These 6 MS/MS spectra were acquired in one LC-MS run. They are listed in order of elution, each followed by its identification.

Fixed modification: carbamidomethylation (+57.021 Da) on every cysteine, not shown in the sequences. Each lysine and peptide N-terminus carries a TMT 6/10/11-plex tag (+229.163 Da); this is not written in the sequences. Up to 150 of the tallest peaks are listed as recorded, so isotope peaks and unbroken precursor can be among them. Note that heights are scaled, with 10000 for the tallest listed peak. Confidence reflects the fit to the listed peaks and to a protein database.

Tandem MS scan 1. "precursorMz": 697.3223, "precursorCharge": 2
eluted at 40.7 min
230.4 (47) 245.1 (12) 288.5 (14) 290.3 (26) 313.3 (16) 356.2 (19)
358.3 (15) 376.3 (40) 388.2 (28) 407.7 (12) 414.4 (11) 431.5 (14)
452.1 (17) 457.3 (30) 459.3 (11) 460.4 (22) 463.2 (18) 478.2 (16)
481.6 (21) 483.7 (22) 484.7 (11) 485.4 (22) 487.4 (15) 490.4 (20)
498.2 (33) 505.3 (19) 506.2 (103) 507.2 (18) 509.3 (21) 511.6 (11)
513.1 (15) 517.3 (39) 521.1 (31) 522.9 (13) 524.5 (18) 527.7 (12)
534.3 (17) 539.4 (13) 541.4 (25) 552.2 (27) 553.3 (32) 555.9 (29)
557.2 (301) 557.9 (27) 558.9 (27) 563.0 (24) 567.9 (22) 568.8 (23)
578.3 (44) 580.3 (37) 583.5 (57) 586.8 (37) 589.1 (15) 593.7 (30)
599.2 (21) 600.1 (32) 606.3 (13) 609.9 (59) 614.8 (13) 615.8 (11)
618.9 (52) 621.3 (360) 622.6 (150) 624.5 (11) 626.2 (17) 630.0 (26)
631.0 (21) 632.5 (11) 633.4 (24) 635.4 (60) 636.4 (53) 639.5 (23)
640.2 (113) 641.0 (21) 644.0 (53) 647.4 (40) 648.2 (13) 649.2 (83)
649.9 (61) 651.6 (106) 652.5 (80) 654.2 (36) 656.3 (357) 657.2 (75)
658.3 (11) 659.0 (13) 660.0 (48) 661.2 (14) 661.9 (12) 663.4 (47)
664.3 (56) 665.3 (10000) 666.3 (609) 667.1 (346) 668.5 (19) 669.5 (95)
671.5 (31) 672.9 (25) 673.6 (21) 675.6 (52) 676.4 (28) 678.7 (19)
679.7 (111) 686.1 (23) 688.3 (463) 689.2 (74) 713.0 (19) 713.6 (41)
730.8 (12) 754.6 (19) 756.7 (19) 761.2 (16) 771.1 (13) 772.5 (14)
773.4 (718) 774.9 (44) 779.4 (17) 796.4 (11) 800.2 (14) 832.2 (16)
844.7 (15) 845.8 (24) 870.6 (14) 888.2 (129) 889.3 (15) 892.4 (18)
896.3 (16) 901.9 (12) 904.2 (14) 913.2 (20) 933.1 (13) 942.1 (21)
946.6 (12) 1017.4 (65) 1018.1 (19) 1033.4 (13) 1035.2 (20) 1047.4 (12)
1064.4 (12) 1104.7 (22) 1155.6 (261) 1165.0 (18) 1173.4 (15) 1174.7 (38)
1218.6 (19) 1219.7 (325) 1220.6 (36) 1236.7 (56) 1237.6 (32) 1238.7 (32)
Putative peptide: M[Oxidation]EDFGAHADR [0.90]
Organism: Paratrimastix pyriformis
Annotation:
- b3, 621.3
- parent-H2O++, 688.3
- y7, 773.4
- b9, 1219.7
- b9 iso1, 1220.6

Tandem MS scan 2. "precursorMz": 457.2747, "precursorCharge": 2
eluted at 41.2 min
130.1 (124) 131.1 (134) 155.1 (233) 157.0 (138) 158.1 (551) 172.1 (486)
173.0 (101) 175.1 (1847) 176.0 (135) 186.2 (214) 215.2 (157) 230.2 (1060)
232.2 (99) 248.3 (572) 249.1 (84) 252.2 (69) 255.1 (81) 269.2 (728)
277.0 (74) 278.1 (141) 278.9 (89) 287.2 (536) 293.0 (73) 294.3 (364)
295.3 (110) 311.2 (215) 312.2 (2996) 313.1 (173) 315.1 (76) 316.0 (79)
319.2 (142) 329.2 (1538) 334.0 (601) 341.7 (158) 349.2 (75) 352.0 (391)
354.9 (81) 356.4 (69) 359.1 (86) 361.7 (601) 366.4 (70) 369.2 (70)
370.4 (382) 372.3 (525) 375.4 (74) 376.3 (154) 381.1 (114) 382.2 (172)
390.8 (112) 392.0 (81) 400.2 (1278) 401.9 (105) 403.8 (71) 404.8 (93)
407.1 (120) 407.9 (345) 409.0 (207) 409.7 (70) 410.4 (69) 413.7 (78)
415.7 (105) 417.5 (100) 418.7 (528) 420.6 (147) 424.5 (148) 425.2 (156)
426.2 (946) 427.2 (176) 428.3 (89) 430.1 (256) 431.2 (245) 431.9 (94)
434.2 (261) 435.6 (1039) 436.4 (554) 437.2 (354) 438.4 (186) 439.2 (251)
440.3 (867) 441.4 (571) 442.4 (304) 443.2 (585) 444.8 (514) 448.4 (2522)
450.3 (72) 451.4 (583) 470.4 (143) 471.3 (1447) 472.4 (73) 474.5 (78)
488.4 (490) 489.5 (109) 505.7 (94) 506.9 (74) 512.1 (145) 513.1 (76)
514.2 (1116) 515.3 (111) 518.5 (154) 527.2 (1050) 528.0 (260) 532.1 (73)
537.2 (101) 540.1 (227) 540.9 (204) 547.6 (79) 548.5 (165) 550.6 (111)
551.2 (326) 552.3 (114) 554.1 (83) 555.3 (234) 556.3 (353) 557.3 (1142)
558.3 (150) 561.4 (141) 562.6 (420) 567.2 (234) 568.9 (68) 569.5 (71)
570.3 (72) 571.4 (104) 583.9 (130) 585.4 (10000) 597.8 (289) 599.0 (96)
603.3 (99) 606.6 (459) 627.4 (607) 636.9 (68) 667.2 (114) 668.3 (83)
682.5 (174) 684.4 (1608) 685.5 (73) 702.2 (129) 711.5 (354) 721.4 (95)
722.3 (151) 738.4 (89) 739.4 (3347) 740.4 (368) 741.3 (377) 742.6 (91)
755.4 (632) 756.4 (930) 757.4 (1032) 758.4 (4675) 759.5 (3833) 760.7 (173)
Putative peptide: GLANPGR [0.99]
Organism: Paratrimastix pyriformis
Annotation:
- y1-NH3, 158.1
- y1, 175.1
- b1, 287.2
- y3-H2O, 311.2
- y3-NH3, 312.2
- y3, 329.2
- a2, 372.3
- b2, 400.2
- y4-NH3, 426.2
- y4-NH3 iso1, 427.2
- parent-H2O++, 448.4
- b3, 471.3
- b3 iso1, 472.4
- y5, 514.2
- y5 iso1, 515.3
- a4, 557.3
- b4, 585.4
- y6, 627.4
- a6, 711.5
- b6, 739.4
- b6 iso1, 740.4

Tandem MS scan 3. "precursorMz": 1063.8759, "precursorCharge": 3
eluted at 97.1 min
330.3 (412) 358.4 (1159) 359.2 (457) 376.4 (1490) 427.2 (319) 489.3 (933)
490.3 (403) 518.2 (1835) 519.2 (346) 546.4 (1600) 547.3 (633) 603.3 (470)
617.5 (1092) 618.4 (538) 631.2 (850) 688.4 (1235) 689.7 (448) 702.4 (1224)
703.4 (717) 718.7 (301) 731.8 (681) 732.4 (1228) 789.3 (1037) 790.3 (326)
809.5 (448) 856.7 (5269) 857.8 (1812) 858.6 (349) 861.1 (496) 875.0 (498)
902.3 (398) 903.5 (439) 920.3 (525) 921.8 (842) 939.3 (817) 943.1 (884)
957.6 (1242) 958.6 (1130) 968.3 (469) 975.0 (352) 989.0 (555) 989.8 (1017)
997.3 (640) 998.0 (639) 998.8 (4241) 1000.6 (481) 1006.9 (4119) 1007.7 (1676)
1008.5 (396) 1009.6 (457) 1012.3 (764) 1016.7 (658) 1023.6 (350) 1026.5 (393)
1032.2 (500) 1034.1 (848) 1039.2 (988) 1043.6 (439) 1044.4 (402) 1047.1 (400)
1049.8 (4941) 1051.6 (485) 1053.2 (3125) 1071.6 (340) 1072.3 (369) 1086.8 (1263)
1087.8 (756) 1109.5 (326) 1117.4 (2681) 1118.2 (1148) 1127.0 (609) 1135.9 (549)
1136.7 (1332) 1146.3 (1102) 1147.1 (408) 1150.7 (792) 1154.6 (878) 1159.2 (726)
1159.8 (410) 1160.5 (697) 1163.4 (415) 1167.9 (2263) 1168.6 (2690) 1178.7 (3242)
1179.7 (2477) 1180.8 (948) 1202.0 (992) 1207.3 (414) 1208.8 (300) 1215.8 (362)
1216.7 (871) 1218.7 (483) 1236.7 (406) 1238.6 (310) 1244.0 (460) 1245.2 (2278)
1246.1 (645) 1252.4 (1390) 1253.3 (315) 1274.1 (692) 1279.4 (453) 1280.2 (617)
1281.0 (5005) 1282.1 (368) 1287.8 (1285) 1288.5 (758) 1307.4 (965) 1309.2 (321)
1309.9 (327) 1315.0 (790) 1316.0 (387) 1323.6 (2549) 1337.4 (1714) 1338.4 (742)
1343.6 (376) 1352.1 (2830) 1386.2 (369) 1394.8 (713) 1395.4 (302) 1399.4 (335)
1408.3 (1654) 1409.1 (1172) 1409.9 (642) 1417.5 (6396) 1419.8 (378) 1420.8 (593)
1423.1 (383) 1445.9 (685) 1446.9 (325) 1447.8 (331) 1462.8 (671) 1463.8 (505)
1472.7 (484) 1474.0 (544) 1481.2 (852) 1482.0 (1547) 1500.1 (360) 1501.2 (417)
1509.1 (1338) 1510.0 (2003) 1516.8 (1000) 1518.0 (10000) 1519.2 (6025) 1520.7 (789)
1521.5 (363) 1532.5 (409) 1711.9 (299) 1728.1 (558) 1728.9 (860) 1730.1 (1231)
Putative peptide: QCIASMEEQRPGMQVEETPAAAGLK [0.99]
Organism: Paratrimastix pyriformis
Annotation:
- a1, 330.3
- b1, 358.4
- y1, 376.4
- y2, 489.3
- b2, 518.2
- b2 iso1, 519.2
- y3, 546.4
- y3 iso1, 547.3
- y4, 617.5
- y4 iso1, 618.4
- y5, 688.4
- b4, 702.4
- b4 iso1, 703.4
- y7, 856.7
- y7 iso1, 857.8
- y8, 957.6
- y17++, 1006.9
- b7, 1049.8
- y9, 1086.8
- y9 iso1, 1087.8
- b17++, 1117.4
- y19++, 1135.9
- b18++, 1167.9
- b8, 1178.7
- b8 iso1, 1179.7
- y10, 1215.8
- y11, 1315.0
- y11 iso1, 1316.0
- b10, 1462.8
- b10 iso1, 1463.8
- y15, 1728.1

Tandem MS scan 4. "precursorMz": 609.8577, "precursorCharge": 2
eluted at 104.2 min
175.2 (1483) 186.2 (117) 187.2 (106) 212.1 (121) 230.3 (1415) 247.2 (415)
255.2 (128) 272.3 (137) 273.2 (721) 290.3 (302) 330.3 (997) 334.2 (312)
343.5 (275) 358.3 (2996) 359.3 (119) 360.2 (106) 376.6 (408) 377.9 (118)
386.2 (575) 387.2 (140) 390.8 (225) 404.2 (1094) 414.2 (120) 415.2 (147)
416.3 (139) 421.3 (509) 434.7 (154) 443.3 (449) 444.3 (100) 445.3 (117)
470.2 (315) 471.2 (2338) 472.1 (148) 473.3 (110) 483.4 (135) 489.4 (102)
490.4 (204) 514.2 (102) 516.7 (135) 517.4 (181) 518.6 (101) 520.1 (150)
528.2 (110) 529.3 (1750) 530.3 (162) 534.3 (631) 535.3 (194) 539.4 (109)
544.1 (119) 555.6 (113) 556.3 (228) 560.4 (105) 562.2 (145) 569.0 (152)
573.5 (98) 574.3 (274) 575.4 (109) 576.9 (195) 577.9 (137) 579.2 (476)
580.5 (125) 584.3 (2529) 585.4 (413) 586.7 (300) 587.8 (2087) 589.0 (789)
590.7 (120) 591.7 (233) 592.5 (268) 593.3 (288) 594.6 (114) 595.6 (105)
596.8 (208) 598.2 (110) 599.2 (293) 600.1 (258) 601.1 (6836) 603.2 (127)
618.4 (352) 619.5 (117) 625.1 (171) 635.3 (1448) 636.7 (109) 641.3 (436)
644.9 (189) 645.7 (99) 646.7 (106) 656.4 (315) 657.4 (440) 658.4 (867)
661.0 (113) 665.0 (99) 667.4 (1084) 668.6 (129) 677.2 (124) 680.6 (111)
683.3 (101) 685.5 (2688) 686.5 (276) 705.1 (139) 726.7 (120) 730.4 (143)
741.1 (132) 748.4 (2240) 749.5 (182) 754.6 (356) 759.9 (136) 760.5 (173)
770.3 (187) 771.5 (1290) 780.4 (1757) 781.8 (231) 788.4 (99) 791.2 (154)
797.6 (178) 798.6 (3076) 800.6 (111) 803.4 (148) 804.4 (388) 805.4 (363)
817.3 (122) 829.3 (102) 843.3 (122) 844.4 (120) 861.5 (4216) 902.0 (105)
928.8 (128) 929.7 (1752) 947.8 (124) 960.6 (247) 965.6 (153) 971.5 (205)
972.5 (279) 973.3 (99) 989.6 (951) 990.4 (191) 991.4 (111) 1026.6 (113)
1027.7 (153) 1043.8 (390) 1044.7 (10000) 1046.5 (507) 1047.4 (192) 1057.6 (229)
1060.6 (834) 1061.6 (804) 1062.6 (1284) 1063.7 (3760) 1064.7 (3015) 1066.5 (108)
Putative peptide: QLLTIMDR [0.99]
Organism: Paratrimastix pyriformis
Annotation:
- y1, 175.2
- y2-NH3, 273.2
- y2, 290.3
- a1, 330.3
- b1, 358.3
- b1 iso1, 359.3
- y3-NH3, 404.2
- y3, 421.3
- a2, 443.3
- b2, 471.2
- b2 iso1, 472.1
- y4, 534.3
- y4 iso1, 535.3
- b3, 584.3
- b3 iso1, 585.4
- parent-H2O++, 601.1
- y5-NH3, 618.4
- y5-NH3 iso1, 619.5
- y5, 635.3
- b4-H2O, 667.4
- b4-H2O iso1, 668.6
- b4, 685.5
- b4 iso1, 686.5
- y6, 748.4
- y6 iso1, 749.5
- b5-H2O, 780.4
- b5, 798.6
- y7, 861.5
- b6, 929.7
- b7, 1044.7

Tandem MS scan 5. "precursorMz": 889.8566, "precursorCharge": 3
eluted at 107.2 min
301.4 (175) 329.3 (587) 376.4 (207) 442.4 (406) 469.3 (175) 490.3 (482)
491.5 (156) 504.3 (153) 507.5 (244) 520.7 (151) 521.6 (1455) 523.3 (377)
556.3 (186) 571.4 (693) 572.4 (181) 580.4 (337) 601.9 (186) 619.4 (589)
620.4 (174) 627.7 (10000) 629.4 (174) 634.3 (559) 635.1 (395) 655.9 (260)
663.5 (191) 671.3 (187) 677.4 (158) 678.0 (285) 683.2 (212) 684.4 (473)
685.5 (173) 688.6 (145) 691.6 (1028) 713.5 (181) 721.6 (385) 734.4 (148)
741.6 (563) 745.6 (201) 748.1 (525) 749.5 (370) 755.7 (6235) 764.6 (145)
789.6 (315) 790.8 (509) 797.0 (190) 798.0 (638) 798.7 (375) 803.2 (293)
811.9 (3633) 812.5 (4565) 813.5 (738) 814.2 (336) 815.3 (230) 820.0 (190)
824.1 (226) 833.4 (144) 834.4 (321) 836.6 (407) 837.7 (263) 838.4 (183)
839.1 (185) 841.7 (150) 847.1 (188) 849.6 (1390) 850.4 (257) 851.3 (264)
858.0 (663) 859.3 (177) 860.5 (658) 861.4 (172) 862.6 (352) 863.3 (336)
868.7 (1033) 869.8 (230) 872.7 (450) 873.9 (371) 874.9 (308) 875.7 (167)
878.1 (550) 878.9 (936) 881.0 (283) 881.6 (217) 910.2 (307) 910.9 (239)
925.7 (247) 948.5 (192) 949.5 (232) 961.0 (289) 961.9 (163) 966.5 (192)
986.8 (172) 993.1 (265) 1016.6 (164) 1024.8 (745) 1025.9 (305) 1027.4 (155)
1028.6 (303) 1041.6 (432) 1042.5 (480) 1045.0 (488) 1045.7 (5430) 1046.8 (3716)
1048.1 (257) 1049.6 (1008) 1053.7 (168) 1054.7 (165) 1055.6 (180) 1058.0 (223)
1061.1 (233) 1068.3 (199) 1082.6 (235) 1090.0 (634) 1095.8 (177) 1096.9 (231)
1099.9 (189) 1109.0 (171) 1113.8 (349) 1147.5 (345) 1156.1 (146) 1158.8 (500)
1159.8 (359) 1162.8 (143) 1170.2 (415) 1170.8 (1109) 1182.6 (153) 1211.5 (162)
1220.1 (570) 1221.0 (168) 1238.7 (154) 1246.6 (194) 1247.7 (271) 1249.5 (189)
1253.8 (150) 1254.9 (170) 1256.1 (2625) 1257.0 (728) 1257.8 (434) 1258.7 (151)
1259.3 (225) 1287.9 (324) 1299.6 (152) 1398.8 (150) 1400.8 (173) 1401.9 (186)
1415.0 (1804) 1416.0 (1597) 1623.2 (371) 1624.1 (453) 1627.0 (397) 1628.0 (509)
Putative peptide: VIELKPDGAQIPVTEENK [0.99]
Organism: Paratrimastix pyriformis
Annotation:
- b1, 329.3
- y1, 376.4
- b2, 442.4
- y2, 490.3
- y2 iso1, 491.5
- b5++, 521.6
- b3, 571.4
- b3 iso1, 572.4
- y3, 619.4
- y3 iso1, 620.4
- b7++, 627.7
- b9++, 691.6
- b10++, 755.7
- b11++, 811.9
- y13++, 814.2
- y5, 849.6
- y5 iso1, 850.4
- b13++, 910.2
- b5-NH3, 1024.8
- b5-NH3 iso1, 1025.9
- y7, 1045.7
- y7 iso1, 1046.8
- y15++, 1049.6
- y16++, 1113.8
- y8, 1158.8
- y8 iso1, 1159.8
- y11, 1415.0
- y11 iso1, 1416.0
- b11, 1623.2
- b11 iso1, 1624.1
- y13, 1627.0

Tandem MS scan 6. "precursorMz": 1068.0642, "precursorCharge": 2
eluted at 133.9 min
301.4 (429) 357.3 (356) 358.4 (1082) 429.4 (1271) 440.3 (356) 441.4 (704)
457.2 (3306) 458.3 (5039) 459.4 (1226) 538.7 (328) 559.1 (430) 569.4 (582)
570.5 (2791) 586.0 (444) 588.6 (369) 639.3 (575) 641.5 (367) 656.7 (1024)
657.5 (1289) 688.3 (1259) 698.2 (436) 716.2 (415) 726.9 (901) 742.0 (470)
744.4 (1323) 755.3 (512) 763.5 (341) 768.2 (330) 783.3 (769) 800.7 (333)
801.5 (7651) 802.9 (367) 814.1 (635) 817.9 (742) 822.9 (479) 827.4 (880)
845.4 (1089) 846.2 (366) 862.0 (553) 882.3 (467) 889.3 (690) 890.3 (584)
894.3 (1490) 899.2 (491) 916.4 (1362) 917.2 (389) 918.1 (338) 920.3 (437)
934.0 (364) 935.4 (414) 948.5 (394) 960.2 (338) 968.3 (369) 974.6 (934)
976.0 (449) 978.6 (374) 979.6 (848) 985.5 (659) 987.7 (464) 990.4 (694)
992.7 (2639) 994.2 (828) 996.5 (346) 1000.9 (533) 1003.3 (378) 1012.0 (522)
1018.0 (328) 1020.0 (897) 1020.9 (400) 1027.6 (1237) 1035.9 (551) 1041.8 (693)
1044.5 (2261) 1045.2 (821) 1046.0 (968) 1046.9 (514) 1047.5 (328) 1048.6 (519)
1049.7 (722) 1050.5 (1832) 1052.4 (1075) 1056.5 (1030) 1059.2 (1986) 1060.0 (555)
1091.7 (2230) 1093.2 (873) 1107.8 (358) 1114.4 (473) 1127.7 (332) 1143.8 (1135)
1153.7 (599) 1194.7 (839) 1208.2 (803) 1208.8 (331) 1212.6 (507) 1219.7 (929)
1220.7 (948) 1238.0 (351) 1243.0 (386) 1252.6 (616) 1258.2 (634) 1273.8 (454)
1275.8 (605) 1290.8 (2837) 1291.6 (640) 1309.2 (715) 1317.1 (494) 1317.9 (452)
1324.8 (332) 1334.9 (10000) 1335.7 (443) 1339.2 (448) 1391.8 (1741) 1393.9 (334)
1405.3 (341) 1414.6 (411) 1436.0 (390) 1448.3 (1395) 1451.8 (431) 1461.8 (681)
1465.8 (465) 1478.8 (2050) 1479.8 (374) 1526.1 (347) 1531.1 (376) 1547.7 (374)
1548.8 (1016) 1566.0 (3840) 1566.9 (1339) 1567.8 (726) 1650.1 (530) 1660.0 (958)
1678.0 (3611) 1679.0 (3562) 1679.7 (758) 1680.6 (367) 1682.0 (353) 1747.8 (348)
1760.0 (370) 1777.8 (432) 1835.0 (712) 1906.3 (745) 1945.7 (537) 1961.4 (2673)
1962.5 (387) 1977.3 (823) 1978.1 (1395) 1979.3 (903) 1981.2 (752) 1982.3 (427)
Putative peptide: AGVLSSTFVQDLTEPADR [0.99]
Organism: Paratrimastix pyriformis
Annotation:
- b1, 301.4
- b2, 358.4
- a3, 429.4
- y4-H2O, 440.3
- y4-NH3, 441.4
- b3, 457.2
- y4, 458.3
- y4 iso1, 459.4
- y5-H2O, 569.4
- b4, 570.5
- b5, 657.5
- y6, 688.3
- y7, 801.5
- b8-H2O, 974.6
- b8, 992.7
- y9-NH3, 1027.6
- y9, 1044.5
- parent-H2O++, 1059.2
- b9, 1091.7
- y10, 1143.8
- b10, 1219.7
- y11-NH3, 1273.8
- y11, 1290.8
- y11 iso1, 1291.6
- b11, 1334.9
- b11 iso1, 1335.7
- y12, 1391.8
- y13-NH3, 1461.8
- y13, 1478.8
- y13 iso1, 1479.8
- y14-NH3 or b13, 1548.8
- y14, 1566.0
- y14 iso1, 1566.9
- a14, 1650.1
- b14-H2O, 1660.0
- b14, 1678.0
- y15, 1679.0
- y16-H2O, 1760.0
- y17, 1835.0

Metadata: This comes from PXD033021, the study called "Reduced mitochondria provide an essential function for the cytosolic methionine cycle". Sample organism: Paratrimastix pyriformis. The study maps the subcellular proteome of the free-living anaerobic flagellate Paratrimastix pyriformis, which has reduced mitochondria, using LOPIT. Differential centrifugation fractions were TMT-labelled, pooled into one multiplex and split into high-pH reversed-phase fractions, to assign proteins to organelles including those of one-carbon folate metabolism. Proteins were subjected to digestion with trypsin. Setup: Orbitrap Fusion, CID. Fragments were measured at unit resolution, so match them within 0.5 m/z.